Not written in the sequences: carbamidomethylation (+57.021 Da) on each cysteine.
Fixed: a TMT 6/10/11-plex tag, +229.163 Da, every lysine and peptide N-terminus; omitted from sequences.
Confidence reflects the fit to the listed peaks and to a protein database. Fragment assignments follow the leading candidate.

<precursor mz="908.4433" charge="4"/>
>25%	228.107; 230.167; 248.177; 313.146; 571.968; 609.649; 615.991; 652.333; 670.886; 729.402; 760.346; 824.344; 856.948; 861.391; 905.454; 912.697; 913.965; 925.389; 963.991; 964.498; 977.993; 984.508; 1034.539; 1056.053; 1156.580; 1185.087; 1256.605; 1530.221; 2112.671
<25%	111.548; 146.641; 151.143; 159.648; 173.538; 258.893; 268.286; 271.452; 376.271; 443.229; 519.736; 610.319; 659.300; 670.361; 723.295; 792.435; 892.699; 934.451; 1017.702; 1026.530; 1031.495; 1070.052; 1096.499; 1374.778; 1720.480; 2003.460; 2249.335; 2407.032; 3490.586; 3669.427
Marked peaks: [(230.167, "intact tag"), (443.229, "y5-CH4SO"), (519.736, "y10^2+"), (609.649, "b14^3+"), (652.333, "b15^3+"), (659.300, "y7-CH4SO"), (670.886, "b10^2+"), (723.295, "y7"), (760.346, "y8-CH4SO"), (792.435, "b12^2+"), (824.344, "y8"), (856.948, "b13^2+"), (861.391, "y9-CH4SO"), (905.454, "b14-NH3^2+"), (913.965, "b14^2+"), (925.389, "y9"), (977.993, "b15^2+"), (1031.495, "y11-CH4SO"), (1034.539, "b16^2+"), (1070.052, "b17^2+"), (1256.605, "y14-CH4SO")]
Best candidate: RVTRLPSVSDENENQLAGDGPAGLTTSEGAM[Oxidation]GR, high, 90%
Modifications: oxidation on M31
Calculated monoisotopic mass: 3629.7907 Da
Residues whose order the peaks leave open: R1-D10, E11-N12, G18-G23, S27-R33

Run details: Sampled organism(s): Mus musculus. The sample: run type: fraction series; material: striatum; mixed conditions: vehicle + L-dopa and sitagliptin + L-dopa; fraction: fraction 11. The protease here was trypsin. The fragmentation method was HCD, and the measurements were made on Orbitrap Exploris 240.